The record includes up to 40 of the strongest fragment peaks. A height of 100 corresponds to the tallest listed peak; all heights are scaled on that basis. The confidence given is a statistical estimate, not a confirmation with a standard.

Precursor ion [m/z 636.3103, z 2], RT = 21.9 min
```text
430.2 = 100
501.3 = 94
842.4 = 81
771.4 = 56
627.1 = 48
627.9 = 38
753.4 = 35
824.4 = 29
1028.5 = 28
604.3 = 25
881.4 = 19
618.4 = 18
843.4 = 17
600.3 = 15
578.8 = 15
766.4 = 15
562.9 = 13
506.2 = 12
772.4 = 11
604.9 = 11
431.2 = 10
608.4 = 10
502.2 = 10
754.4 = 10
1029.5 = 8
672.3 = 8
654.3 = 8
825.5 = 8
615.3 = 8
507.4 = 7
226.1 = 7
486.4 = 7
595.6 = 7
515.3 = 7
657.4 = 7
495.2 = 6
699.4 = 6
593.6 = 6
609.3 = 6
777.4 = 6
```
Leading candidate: EKADEVVAPGQE (prob. 85%)
Elemental formula: C53H86N14O22 | Calculated monoisotopic mass: 1270.6041 Da | Precursor error: +1.5 ppm | Explained intensity: 65% | Bonds covered: 4 of 11 | Specificity: one end was not made by the enzyme | Order taken from the database: E1-E5, P9-E12
Marked peaks:
```text
430.2 = 100 [y4]
501.3 = 94 [y5]
842.4 = 81 [b8]
771.4 = 56 [b7]
627.1 = 48 [precursor-H2O(2+)]
627.9 = 38 [?]
753.4 = 35 [b7-H2O]
824.4 = 29 [b8-H2O]
1028.5 = 28 [?]
604.3 = 25 [?]
881.4 = 19 [?]
618.4 = 18 [?]
843.4 = 17 [b8 13C]
600.3 = 15 [y6]
578.8 = 15 [?]
766.4 = 15 [?]
562.9 = 13 [b11(2+) or y11-H2O(2+)]
506.2 = 12 [?]
772.4 = 11 [b7 13C]
604.9 = 11 [?]
431.2 = 10 [y4 13C]
608.4 = 10 [?]
502.2 = 10 [y5 13C]
754.4 = 10 [?]
1029.5 = 8 [?]
672.3 = 8 [b6]
654.3 = 8 [b6-H2O]
825.5 = 8 [?]
615.3 = 8 [?]
507.4 = 7 [?]
226.1 = 7 [?]
486.4 = 7 [?]
595.6 = 7 [?]
515.3 = 7 [?]
657.4 = 7 [?]
495.2 = 6 [?]
699.4 = 6 [y7]
593.6 = 6 [?]
609.3 = 6 [?]
777.4 = 6 [?]
```

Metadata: Sample conditions: run type: standard; material: synthetic tryptic peptide pool. Fragmentation by CID; spectra measured on Orbitrap Fusion ETD. Fragments were measured at unit resolution, so match them within 0.5 m/z. The peptides are synthetic standards.